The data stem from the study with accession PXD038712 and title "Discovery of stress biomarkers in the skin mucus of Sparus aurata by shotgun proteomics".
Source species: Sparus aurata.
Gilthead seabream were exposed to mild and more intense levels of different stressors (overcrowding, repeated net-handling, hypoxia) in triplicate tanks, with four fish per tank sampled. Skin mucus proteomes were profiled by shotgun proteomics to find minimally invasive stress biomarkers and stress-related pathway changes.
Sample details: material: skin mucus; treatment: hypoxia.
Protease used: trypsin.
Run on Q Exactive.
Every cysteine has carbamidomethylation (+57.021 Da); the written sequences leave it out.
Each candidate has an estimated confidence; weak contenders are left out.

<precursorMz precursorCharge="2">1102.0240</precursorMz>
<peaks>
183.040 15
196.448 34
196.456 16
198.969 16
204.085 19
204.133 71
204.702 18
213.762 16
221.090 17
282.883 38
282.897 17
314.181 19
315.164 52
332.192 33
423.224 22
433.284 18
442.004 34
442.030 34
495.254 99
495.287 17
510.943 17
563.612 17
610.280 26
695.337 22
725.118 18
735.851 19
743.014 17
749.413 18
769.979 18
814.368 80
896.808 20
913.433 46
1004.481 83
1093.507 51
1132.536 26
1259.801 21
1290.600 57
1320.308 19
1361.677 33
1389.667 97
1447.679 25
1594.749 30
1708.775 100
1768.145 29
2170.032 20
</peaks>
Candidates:
  YGVQADRVDQSAVGFDYQGK, probability 0.90
PTMs: none
Monoisotopic mass: 2202.0342 Da
Matched intensity: 60%
Bonds covered: 9 of 19
Organism: Sparus aurata
Precursor neutral mass: 2202.033 Da
Peak labels: 204.133 y(2) | 221.090 b(2) | 314.181 y(3)-H2O | 315.164 y(3)-NH3 | 332.192 y(3) | 495.254 y(4) | 610.280 y(5) | 695.337 b(13)++ | 814.368 y(7) | 913.433 y(8) | 1004.481 b(9) | 1093.507 precursor-NH3++ | 1132.536 b(10) | 1290.600 b(12) | 1361.677 a(13) | 1389.667 b(13) | 1708.775 b(16)